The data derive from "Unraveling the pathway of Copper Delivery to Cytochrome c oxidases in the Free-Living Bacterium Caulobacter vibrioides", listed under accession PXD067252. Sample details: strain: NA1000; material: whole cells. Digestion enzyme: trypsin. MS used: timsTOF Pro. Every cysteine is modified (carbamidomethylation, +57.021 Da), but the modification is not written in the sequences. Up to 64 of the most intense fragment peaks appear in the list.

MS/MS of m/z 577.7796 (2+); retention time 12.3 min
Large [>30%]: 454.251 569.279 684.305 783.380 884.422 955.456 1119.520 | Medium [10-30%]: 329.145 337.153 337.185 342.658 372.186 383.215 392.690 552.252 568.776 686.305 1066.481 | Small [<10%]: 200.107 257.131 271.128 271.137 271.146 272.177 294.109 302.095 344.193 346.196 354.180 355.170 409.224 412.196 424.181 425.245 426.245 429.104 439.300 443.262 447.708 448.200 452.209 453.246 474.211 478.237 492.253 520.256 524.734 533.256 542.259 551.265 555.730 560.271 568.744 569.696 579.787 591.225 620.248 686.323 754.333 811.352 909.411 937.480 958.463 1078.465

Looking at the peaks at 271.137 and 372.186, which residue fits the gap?
It works out to 101.049, which fits threonine (T) (residue mass 101.048).

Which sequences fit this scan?
  AQATVDN(deam)AHAR - 0.99

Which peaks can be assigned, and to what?
271.14 b3 | 342.66 y6++ | 344.19 a4 | 354.18 b4-H2O | 372.19 b4 | 383.22 y3 | 453.25 b5-H2O | 454.25 y4 | 478.24 y9++ | 533.26 y10-H2O++ | 542.26 y10++ | 552.25 y5-NH3 | 568.78 precursor-H2O++ | 569.28 y5 | 684.31 y6 | 754.33 b8-H2O | 783.38 y7 | 884.42 y8 | 909.41 b9 | 955.46 y9 | 1066.48 y10-NH3